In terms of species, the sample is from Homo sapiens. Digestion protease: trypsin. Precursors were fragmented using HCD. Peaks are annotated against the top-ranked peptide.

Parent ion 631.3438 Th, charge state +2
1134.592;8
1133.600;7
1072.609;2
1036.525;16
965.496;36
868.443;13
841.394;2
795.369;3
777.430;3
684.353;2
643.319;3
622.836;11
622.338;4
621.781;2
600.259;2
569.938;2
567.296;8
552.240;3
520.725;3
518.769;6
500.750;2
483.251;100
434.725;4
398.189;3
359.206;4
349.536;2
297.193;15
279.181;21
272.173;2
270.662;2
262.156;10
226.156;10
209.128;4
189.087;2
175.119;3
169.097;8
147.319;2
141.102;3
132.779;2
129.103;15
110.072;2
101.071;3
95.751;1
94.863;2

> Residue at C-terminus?
Arginine, i.e. R.

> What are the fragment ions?
175.119: y1 +R, 272.173: y2 +P, 359.206: y3 +S, 868.443: y7, 434.725: y7(2+), 965.496: y8 +P, 483.251: y8(2+), 1036.525: y9 +A, 518.769: y9(2+), 567.296: y10(2+) +P, 226.156: b2 +KP, 297.193: b3 +A, 209.128: b2-NH3, 279.181: b3-H2O, 622.338: p-H2O(2+), 622.836: p-NH3(2+), 141.102: internal PA-CO, 169.097: internal PA, 101.071: imm Q, 110.072: imm H

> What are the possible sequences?
KPAPPQHFSPR - 0.99

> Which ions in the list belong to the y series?
y1, y2, y3, y7, y8, y9 and y10.

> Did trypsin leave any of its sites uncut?
Zero missed sites.

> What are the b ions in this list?
b2 and b3.

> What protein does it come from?
Ubiquitin carboxyl-terminal hydrolase 36 (USP36, Q9P275), residues 538 to 548.